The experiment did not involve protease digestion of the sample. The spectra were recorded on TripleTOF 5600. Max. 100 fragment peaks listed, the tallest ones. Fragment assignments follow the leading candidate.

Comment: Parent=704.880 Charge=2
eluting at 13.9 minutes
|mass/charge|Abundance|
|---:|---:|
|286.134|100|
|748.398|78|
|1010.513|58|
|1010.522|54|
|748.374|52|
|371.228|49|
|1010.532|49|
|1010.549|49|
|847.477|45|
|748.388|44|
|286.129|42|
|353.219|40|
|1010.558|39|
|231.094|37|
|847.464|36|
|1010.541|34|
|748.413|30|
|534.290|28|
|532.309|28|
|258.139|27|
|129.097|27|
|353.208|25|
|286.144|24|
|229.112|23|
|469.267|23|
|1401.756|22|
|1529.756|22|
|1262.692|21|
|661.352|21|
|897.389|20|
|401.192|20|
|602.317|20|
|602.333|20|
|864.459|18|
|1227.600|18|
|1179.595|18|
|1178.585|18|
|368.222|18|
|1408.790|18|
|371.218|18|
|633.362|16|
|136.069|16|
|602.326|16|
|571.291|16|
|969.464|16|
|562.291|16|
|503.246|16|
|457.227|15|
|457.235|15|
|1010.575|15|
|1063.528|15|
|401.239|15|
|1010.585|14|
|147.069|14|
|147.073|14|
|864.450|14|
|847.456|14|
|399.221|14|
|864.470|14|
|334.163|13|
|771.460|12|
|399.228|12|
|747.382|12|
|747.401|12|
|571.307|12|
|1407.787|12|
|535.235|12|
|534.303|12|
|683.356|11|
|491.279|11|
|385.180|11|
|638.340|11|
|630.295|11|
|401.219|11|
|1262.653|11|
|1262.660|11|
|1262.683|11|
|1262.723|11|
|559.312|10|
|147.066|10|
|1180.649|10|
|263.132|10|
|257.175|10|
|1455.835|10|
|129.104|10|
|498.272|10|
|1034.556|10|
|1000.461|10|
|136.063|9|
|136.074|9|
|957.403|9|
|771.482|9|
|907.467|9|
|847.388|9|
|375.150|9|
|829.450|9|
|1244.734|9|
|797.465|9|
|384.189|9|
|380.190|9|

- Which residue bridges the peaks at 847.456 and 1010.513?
  The gap is 163.057, which matches tyrosine (Y), residue mass 163.063.

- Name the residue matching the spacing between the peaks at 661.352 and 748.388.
  Difference 87.036, in line with serine (S) (residue mass 87.032).

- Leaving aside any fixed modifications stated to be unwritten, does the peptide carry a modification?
  None.

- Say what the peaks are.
  147.073 = y1 +Q | 532.309 = y5 | 847.456 = y8 +VSE | 1010.513 = y9 +Y | 1180.649 = y11 +GI | 229.112 = b2 +LD | 286.144 = b3 +G | 399.221 = b4 +I | 562.291 = b5 +Y | 661.352 = b6 +V | 748.388 = b7 +S | 1262.660 = b12 | 829.450 = y8-18 | 258.139 = a3 | 371.228 = a4 | 534.290 = a5 | 633.362 = a6 | 136.074 = Y immonium

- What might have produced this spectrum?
    LDGIYVSEKGTVQ (confident, 99%)

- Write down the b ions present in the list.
  b2, b3, b4, b5, b6, b7 and b12.

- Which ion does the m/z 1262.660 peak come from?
  That peak, m/z 1262.660, is b12: the first 12 residues (LDGIYVSEKGTV), charge 1+.